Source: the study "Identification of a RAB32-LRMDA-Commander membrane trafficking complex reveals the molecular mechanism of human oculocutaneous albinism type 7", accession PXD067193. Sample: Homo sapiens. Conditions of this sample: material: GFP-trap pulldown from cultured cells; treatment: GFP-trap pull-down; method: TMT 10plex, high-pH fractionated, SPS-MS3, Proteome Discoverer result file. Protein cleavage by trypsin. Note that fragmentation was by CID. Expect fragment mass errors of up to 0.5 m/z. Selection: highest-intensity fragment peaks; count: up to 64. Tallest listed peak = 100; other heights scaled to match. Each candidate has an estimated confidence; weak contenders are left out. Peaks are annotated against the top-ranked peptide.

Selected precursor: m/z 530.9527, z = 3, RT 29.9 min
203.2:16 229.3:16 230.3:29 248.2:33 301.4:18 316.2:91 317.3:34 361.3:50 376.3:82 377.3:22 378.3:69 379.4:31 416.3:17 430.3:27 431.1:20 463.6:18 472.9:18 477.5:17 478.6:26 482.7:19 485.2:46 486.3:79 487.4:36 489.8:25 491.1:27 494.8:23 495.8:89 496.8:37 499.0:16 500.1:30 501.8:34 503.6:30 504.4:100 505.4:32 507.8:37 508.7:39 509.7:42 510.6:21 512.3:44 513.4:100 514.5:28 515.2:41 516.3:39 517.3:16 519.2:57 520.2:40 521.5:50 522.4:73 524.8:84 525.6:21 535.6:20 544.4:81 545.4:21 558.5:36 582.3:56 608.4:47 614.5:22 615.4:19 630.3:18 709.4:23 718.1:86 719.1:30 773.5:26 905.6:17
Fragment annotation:
376.3	y1
504.4	y2
773.5	b7
494.8	b9 2+
544.4	b10 2+
608.4	b11 2+
377.3	y1 M+1
505.4	y2 M+1
Top candidate: SHNSALYSQVQK[TMT6plex]
Assignment confidence: 0.99
Other candidates: none
Elemental formula: C66[13C]4H112N19[15N]O22 | Monoisotopic mass: 1589.8365 Da | Mass error: -0.1 ppm | Intensity explained: 17% | Species: Homo sapiens | Residues the ladder does not order: S1-Y7, S8-Q9